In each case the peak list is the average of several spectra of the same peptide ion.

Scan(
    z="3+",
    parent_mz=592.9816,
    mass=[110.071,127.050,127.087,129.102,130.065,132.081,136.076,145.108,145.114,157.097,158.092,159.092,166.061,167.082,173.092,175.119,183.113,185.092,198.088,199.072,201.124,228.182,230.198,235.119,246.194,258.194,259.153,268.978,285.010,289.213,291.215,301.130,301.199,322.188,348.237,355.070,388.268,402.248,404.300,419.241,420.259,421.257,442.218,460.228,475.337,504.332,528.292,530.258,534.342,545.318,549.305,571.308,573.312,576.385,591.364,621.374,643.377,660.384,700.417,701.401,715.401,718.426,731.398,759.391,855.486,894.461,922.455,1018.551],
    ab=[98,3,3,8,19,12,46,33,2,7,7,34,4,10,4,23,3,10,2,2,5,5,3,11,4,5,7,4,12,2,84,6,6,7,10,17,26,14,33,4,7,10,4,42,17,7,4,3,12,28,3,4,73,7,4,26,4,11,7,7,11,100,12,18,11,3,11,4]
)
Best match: [iTRAQ4plex]-NSNLWYHPSLVFR (secure)
PTMs: an iTRAQ 4-plex tag on the N-terminus
Elemental formula: C81[13C]3H121N22[15N]O20
Theoretical neutral mass: 1775.9229 Da
Matched intensity: 65%
Residues the ladder does not order: S2-N3
Peaks accounted for: 110.071: imm. H | 136.076: imm. Y | 145.108: cleaved tag | 157.097: internal PS-CO | 158.092: y1-NH3+ | 159.092: imm. W | 167.082: internal PS-H2O | 175.119: y1+ | 183.113: internal SL-H2O | 185.092: internal PS | 201.124: internal SL | 235.119: internal HP | 259.153: b1+ | 301.130: internal YH | 322.188: y2+ | 419.241: y7-H2O++ | 421.257: y3+ | 442.218: b3-H2O+ | 460.228: b3+ | 530.258: b7++ | 534.342: y4+ | 545.318: a4+ | 573.312: b4+ | 621.374: y5+ | 700.417: y6-H2O+ | 701.401: y6-NH3+ | 718.426: y6+ | 731.398: a5+ | 759.391: b5+ | 855.486: y7+ | 894.461: a6+ | 922.455: b6+ | 1018.551: y8+

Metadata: The sample is from Plasmodium falciparum. Fragment ions were generated by HCD.